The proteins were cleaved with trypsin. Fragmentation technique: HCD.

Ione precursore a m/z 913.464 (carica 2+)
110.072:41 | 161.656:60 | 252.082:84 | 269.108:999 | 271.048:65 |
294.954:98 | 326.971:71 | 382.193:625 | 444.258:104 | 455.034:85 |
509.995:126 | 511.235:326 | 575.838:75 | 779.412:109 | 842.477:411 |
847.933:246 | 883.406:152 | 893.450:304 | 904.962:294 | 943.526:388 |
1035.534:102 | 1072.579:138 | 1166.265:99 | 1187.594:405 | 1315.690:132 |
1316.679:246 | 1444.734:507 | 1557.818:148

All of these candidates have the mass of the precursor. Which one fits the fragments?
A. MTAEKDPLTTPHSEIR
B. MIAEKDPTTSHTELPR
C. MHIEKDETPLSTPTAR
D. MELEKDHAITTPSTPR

Chosen: C (MHIEKDETPLSTPTAR).

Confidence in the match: confident
Peak labels: 110.07 immonium H; 269.11 b2; 382.19 b3; 444.26 y4; 511.24 b4; 779.41 y14^2+; 842.48 y8; 883.41 b7; 943.53 y9; 1187.59 y11; 1315.69 y12; 1444.73 y13; 1557.82 y14